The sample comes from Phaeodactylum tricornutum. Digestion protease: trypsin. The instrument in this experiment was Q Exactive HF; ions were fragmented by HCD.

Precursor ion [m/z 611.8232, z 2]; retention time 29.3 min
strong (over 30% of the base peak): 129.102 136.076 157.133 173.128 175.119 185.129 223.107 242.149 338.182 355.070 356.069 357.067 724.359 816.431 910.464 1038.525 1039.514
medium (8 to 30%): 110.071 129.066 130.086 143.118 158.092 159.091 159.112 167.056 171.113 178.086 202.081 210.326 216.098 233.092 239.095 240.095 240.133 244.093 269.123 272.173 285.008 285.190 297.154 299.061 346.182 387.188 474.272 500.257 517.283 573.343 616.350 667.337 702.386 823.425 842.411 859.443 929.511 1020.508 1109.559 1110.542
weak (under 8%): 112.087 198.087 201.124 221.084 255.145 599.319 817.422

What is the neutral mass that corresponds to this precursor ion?
1221.632 Da, i.e. (m/z − 1.00728) × 2.

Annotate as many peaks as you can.
y1 175.119 | y2 338.182 | y5 667.337 | y6 724.359 | y7 823.425 | y8 910.464 | y10 1038.525 | y11 1109.559 | b2 185.129 | b3 242.149 | y1-NH3 158.092 | y10-H2O 1020.508 | a2 157.133 | internal AG 129.066 | internal TV-CO 173.128 | internal GAS-H2O 198.087 | internal TV 201.124 | internal GAS 216.098 | internal GTVE 387.188 | imm(R-NH3) 112.087 | imm(Y) 136.076

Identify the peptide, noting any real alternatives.
1) LAGASVGTVEYR: firm

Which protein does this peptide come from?
NADH:ubiquinone reductase (non-electrogenic) (PTTT1_LOCUS53510, A0A8J9TFD5), residues 214 to 225.

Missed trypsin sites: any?
No, none.

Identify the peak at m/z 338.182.
m/z: 338.182 | Ion: y2 | Description: the last 2 residues (YR), charge 1+

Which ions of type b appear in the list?
b2 and b3.